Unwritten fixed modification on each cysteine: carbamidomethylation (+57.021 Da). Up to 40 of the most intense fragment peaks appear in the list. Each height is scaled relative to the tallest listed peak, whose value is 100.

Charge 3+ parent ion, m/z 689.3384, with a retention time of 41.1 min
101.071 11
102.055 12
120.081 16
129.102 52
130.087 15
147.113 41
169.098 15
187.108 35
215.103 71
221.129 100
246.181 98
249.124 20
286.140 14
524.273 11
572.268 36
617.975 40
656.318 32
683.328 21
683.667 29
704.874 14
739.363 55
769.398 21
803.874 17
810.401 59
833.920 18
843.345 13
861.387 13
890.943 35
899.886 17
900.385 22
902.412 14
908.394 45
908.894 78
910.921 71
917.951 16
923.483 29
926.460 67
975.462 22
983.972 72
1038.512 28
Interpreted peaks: 101.07 immonium Q, 102.06 immonium E, 129.10 y1-H2O, 130.09 y1-NH3, 147.11 y1, 187.11 a2, 215.10 b2, 246.18 y2, 286.14 b3, 524.27 y4, 572.27 b10 2+, 617.98 y16 3+, 656.32 y17 3+, 683.67 prec-NH3 3+, 704.87 y12 2+, 739.36 y6, 769.40 y13 2+, 810.40 y7, 833.92 y14 2+, 890.94 y15 2+, 902.41 b16-NH3 2+, 910.92 b16 2+, 917.95 y16-NH3 2+, 923.48 y8, 926.46 y16 2+, 975.46 y17-NH3 2+, 983.97 y17 2+, 1038.51 y9
Shortlist:
#1 VDANEEKNKDLASQYDVK	99%
Modified residues: none
Chemical formula: C87H140N24O34
Error: -1.5 ppm
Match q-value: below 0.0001
Precursor neutral mass: 2064.993 Da
Order not fixed by the main ion series: K7-K9, S13-Q14, Y15-D16

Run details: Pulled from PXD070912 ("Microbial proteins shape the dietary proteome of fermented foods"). Bead-beating lysis in 5% SDS, S-Trap digestion with trypsin, 1 µg peptides on 75 cm PepMap C18 nanoLC, 140 min gradient, Orbitrap Exploris 480 DDA top-15. Recorded for this sample: material: tempeh; extract: SDS lysate, S-Trap tryptic peptides. Protease for the digest: trypsin. Acquired on Orbitrap Exploris 480 with HCD.